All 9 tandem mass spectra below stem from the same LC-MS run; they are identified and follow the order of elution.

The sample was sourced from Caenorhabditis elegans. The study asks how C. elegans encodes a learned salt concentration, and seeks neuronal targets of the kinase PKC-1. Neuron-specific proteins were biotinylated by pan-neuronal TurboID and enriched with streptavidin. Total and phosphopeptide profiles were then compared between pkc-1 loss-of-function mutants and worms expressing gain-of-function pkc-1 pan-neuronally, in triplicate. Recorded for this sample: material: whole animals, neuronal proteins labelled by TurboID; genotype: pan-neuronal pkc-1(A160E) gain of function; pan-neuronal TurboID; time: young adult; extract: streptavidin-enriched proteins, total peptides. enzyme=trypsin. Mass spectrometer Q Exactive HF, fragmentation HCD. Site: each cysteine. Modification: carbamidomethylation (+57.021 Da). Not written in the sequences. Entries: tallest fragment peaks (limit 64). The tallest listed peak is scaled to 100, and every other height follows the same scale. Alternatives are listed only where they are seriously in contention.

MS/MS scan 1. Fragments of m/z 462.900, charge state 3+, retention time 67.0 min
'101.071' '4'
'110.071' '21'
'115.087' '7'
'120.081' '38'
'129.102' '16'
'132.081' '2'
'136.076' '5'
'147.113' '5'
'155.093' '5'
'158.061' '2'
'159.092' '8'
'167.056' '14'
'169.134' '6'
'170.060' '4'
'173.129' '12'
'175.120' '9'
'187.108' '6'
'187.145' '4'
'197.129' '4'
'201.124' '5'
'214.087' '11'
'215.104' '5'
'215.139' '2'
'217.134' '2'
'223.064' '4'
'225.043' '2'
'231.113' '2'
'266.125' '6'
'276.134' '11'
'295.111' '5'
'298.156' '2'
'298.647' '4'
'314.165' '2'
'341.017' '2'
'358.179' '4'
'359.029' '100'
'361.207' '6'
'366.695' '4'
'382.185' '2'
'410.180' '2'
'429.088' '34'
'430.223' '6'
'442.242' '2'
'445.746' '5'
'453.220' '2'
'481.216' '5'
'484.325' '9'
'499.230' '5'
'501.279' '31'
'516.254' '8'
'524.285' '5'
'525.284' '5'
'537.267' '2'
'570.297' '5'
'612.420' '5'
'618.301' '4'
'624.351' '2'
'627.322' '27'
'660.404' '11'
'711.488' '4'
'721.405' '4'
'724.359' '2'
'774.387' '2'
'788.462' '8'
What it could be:
1. WKSNPFGGASHAK | 99%
Modifications: none; Formula: C63H91N19O17
Peak labels: 110.07: H immonium, 120.08: F immonium, 129.10: y1-H2O, 147.11: y1, 159.09: W immonium, 201.12: y2-NH3, 298.16: b2-NH3, 298.65: b5-NH3^2+, 314.17: y7^2+, 358.18: y11^3+, 442.24: y4, 499.23: b4-NH3, 516.25: b4, 570.30: y6, 627.32: y7, 774.39: y8

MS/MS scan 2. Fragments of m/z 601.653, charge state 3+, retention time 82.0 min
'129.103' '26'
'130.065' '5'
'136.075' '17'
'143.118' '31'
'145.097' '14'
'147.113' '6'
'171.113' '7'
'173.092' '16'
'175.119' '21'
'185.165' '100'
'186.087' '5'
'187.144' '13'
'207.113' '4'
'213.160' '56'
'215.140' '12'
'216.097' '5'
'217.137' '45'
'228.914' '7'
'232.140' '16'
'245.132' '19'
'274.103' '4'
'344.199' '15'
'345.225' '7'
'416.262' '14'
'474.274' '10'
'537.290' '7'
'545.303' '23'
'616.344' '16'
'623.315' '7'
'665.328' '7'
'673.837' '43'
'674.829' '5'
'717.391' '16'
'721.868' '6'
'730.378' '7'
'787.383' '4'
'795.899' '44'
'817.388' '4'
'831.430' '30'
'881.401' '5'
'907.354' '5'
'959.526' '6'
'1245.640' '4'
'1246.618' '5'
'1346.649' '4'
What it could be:
1. VIMITGDNKNTAEAIGR | 99%
Modifications: none; Formula: C75H131N23O26S
Peak labels: 143.12: internal-IG-CO, 145.10: internal-TA-CO, 171.11: internal-IG, 173.09: internal-TA, 175.12: y1, 185.17: a2, 187.14: internal-IT-CO, 213.16: b2, 215.14: internal-IT, 216.10: internal-NT, 217.14: internal-IM-CO, 232.14: y2, 245.13: internal-IM, 274.10: internal-TGD, 344.20: b3, 345.23: y3, 416.26: y4, 537.29: y10^2+, 545.30: y5, 616.34: y6, 623.32: y12^2+, 665.33: y13-NH3^2+, 673.84: y13^2+, 717.39: y7, 721.87: y14-NH3^2+, 730.38: b7, 787.38: y15-NH3^2+, 795.90: y15^2+, 831.43: y8, 959.53: y9

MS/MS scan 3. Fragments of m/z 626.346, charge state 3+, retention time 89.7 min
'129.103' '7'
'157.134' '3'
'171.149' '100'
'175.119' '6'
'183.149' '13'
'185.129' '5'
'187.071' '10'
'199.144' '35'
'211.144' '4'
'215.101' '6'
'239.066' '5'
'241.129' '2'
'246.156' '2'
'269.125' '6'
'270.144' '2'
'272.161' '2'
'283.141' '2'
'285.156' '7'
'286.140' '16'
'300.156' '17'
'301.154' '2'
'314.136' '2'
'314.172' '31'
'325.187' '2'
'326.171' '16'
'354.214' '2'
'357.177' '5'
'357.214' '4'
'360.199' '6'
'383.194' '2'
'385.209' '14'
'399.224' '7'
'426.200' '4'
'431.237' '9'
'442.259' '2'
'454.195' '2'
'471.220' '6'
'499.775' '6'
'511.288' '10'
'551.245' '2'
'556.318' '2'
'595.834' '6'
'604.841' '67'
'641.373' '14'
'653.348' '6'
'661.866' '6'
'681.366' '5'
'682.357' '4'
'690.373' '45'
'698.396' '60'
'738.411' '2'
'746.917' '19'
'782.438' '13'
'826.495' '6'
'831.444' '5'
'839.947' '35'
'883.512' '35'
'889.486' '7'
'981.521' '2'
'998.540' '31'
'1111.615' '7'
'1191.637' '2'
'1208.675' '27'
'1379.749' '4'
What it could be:
1. VVDALGNPIDGKGPIANAR | 99%
Modifications: none; Formula: C81H137N25O26
Peak labels: 157.13: internal-AL-CO, 171.15: a2, 175.12: y1, 183.15: internal-PI-CO, 185.13: internal-AL, 187.07: internal-DA, 199.14: b2, 211.14: internal-PI, 215.10: internal-VD, 246.16: y2, 269.13: internal-GNP, 285.16: internal-LGN, 286.14: internal-VDA, 300.16: internal-DAL, 314.17: b3, 325.19: internal-NPI, 326.17: internal-PID, 357.18: internal-DALG, 357.21: a4, 360.20: y3, 383.19: internal-PIDG, 385.21: b4, 399.22: internal-VDAL, 431.24: y4, 442.26: y9^2+, 499.78: y10^2+, 511.29: internal-PIDGK, 556.32: y11^2+, 595.83: y12-H2O^2+, 604.84: y12^2+, 641.37: y6, 653.35: y13-NH3^2+, 661.87: y13^2+, 681.37: y7-NH3, 690.37: y14^2+, 698.40: y7, 738.41: y15-NH3^2+, 746.92: y15^2+, 782.44: y16^2+, 826.50: y8, 831.44: y17-NH3^2+, 839.95: y17^2+, 883.51: y9, 889.49: y18^2+, 981.52: y10-NH3, 998.54: y10, 1111.62: y11, 1191.64: y12-NH3, 1208.68: y12, 1379.75: y14

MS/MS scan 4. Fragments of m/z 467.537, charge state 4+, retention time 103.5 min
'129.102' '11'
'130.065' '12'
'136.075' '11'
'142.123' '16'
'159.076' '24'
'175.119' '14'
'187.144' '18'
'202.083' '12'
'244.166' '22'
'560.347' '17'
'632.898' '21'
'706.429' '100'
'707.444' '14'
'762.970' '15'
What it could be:
1. LTGALFQRPPLISAVKR | 90%
Modifications: none; Formula: C86H147N25O21
Peak labels: 159.08: internal-TG, 175.12: y1, 187.14: a2, 244.17: a3, 560.35: y5, 632.90: y11^2+, 706.43: y12^2+, 762.97: y13^2+

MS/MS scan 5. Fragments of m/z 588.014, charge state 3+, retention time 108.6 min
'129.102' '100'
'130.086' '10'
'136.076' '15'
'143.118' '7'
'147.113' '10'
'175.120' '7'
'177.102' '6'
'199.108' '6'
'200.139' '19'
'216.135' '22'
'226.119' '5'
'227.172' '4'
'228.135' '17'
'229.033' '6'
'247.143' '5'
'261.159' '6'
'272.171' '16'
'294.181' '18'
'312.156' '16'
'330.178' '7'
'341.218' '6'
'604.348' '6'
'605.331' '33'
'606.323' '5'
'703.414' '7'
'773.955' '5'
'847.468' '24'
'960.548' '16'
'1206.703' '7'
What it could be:
1. SKNILFVINKPDVFK | 99%
Modifications: none; Formula: C84H136N20O21
Peak labels: 129.10: y1-H2O, 130.09: y1-NH3, 147.11: y1, 199.11: b2-NH3, 200.14: internal-NI-CO, 216.14: b2, 228.14: internal-NI, 247.14: internal-FV, 261.16: internal-LF, 294.18: y2, 312.16: internal-PDV, 330.18: b3, 341.22: internal-NIL, 605.33: y5, 703.41: b6, 773.96: y13^2+, 847.47: y7, 960.55: y8

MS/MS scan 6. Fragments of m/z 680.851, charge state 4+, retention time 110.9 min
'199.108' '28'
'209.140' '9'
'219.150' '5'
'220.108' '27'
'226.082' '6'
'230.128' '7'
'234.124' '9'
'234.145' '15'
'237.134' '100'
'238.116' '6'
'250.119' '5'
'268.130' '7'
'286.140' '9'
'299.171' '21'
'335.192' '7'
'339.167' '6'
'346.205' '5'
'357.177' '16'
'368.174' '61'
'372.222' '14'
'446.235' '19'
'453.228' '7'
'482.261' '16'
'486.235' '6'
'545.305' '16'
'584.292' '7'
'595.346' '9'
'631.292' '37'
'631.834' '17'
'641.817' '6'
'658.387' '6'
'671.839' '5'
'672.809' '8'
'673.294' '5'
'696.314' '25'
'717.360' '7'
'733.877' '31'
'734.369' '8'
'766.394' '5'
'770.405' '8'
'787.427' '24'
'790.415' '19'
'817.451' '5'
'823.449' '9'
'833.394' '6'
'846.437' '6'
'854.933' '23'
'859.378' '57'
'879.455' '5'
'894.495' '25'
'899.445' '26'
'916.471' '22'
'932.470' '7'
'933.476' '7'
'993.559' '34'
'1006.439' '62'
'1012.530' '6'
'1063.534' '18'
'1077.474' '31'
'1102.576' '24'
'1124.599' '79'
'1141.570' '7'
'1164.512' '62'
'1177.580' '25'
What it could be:
1. KLEGDINELEIALDHANKANADAQK | 90%
Modifications: none; Formula: C115H190N34O42
Peak labels: 346.21: y3, 584.29: y11^2+, 641.82: y12^2+, 717.36: y7, 733.88: y14^2+, 770.41: b7, 790.42: y15^2+, 846.44: y16-NH3^2+, 854.93: y16^2+, 899.45: b8, 1012.53: b9, 1141.57: b10
Likely interfering peptide: VHMVAIDIFTSK, charge 2, m/z 680.87; its peaks: 234.15: y2, 237.13: b2, 335.19: y3, 368.17: b3, 482.26: y4, 595.35: y5, 766.39: b7, 823.45: y7, 894.50: y8, 993.56: y9, 1124.60: y10

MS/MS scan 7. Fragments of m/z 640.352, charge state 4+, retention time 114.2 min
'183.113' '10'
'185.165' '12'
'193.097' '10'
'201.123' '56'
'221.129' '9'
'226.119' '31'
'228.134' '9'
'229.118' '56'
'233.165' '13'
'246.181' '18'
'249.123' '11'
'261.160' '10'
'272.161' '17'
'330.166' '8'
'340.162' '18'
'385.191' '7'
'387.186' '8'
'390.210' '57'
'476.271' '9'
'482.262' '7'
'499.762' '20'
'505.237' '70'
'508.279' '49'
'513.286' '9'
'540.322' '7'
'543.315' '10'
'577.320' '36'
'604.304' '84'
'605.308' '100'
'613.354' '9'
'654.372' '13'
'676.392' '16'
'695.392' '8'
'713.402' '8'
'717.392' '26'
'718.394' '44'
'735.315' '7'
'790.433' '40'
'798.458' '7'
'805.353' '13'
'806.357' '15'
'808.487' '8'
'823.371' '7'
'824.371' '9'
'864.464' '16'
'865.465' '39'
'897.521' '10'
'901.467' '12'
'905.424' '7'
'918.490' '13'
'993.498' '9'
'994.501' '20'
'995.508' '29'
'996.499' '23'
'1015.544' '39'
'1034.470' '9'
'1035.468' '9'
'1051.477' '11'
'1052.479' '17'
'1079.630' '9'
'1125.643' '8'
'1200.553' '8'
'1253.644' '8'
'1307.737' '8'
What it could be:
1. VETGIIKPGMVVTFAPQNVTTEVK | 99%
Modifications: none; Formula: C115H192N28O35S
Peak labels: 201.12: a2, 229.12: b2, 246.18: y2, 272.16: internal-TGI, 330.17: b3, 340.16: internal-PQN, 385.19: internal-PGMV, 387.19: b4, 476.27: y4, 482.26: b5-H2O, 499.76: y9-NH3^2+, 508.28: y9^2+, 577.32: y5, 613.35: b6, 654.37: b13-H2O^2+, 676.39: y6, 717.39: y13^2+, 790.43: y7, 901.47: y8-NH3, 918.49: y8, 1015.54: y9, 1125.64: b11, 1307.74: b13-H2O

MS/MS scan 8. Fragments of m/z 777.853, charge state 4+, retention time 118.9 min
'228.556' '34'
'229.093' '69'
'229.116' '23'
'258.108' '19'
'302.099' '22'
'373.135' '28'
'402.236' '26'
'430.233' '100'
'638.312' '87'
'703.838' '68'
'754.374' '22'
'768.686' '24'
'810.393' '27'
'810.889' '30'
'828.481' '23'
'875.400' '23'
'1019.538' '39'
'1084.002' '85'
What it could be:
1. ADADLGDFHGETPYNVMFGPDICGPTRR | 90%
Modifications: only the fixed ones; Formula: C134H198N38O44S2
Peak labels: 229.12: internal-DL, 258.11: b3, 302.10: internal-DAD, 373.14: b4, 430.23: y7^2+, 638.31: y11^2+, 703.84: y12^2+, 768.69: y20^3+, 810.39: y14^2+, 810.89: y14^2+ isotope, 1084.00: y19^2+

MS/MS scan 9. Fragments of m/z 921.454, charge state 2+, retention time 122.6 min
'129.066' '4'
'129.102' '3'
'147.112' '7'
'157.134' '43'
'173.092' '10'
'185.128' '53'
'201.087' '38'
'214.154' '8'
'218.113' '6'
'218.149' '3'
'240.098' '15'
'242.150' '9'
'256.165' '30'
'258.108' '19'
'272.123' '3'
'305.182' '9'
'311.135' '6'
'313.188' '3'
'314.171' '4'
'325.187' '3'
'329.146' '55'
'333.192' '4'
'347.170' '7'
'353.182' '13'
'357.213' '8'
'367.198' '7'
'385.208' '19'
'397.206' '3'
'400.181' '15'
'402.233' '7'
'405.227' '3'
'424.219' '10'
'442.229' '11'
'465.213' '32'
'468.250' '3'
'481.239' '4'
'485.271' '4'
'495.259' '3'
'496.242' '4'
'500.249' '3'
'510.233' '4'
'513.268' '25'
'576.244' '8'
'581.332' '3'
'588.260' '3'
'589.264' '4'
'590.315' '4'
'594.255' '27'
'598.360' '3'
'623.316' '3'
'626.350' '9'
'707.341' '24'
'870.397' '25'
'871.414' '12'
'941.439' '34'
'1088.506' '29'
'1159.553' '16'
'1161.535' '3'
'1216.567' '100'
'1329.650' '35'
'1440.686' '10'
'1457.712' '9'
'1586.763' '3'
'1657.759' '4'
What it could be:
1. AIAEQIGAFAYLECSAK | 90%
Modifications: only the fixed ones; Formula: C82H128N20O26S
Peak labels: 129.07: internal-GA, 129.10: y1-H2O, 147.11: y1, 157.13: a2, 173.09: internal-AE-CO, 185.13: b2, 201.09: internal-AE, 214.15: internal-QI-CO, 218.15: y2, 240.10: internal-EQ-H2O, 242.15: internal-QI, 256.17: b3, 258.11: internal-EQ, 305.18: y3, 311.14: internal-AEQ-H2O, 314.17: internal-IAE, 329.15: internal-AEQ, 347.17: internal-GAFA, 357.21: a4, 367.20: b4-H2O, 385.21: b4, 442.23: internal-IAEQ, 465.21: y4, 485.27: a5, 495.26: b5-H2O, 496.24: b5-NH3, 513.27: b5, 576.24: y5-H2O, 594.26: y5, 626.35: b6, 707.34: y6, 870.40: y7, 941.44: y8, 1088.51: y9, 1159.55: y10, 1216.57: y11, 1329.65: y12, 1440.69: y13-NH3, 1457.71: y13, 1586.76: y14